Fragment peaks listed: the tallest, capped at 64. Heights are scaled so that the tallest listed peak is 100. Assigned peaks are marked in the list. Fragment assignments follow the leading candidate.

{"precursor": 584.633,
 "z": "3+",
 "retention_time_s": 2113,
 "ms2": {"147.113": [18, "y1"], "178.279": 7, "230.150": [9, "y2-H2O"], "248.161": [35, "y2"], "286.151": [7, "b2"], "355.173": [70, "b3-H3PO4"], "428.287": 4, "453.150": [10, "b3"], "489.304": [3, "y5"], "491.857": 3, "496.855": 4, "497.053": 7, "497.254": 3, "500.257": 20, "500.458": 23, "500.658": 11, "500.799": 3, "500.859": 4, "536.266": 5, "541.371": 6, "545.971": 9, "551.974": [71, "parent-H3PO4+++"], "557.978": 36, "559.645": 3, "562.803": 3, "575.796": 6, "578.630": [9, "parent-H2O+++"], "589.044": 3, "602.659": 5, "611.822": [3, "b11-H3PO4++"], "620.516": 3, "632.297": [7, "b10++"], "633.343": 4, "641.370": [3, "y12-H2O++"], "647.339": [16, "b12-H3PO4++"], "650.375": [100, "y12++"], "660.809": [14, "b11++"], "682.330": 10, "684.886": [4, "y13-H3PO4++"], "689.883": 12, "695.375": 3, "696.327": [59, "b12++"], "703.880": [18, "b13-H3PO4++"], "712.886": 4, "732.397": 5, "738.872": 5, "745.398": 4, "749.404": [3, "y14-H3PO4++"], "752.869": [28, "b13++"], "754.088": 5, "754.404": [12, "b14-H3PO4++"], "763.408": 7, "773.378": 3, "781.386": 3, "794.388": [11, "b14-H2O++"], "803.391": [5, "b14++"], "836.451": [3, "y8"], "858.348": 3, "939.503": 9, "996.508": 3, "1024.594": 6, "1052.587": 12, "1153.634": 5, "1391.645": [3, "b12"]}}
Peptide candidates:
1) RES(ph)PPIRAFEGAITK (prob. 0.99)
Formula: C74H123N22O25P
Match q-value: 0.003
Neutral mass: 1750.877 Da

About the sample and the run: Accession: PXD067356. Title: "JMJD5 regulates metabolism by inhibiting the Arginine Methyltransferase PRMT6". The study's record names Homo sapiens and Mus musculus. The sample: genotype: JMJD5 catalytically dead mutant. Protein digestion was performed with trypsin. Setup: Orbitrap Fusion Lumos, HCD.